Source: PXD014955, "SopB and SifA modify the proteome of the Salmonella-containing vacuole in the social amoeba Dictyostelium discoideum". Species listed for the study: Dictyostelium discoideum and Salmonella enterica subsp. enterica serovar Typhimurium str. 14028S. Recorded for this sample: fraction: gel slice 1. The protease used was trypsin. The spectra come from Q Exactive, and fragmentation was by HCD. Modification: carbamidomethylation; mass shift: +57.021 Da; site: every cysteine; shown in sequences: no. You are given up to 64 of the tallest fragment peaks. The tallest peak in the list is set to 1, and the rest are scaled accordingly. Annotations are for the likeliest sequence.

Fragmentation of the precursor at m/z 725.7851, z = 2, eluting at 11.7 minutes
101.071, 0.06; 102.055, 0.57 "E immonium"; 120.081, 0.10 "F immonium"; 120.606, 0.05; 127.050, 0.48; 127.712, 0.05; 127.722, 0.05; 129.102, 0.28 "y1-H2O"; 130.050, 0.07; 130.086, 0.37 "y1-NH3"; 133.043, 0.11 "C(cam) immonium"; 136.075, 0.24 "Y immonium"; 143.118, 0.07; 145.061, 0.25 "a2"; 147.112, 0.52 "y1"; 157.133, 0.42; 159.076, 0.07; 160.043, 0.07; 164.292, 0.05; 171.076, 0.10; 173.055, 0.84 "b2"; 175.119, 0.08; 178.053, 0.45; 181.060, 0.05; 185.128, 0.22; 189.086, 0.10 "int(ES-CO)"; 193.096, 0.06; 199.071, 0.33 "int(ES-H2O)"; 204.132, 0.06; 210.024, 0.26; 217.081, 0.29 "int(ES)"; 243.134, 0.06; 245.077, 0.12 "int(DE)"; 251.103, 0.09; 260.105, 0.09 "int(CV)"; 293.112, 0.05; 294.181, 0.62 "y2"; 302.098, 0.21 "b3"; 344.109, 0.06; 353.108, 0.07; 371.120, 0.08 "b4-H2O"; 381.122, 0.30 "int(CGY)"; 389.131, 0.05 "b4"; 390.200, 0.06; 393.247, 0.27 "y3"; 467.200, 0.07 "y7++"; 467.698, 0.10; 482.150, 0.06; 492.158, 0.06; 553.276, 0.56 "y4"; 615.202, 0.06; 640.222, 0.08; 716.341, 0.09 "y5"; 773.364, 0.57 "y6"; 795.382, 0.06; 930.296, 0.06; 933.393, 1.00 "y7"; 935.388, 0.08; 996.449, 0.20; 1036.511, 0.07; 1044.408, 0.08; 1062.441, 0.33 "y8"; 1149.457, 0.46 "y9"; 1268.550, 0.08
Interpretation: GDESECGYCVFK [confident]
Monoisotopic mass: 1449.5541 Da
Mass error: +1.1 ppm
Backbone bonds with an ion: 10 of 11
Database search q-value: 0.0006
Source protein: ABC transporter G family member 10 (abcG10, Q54CG0)
Position in protein: 1409-1420
Measured neutral mass: 1449.556 Da
Order not fixed by the main ion series: G1-D2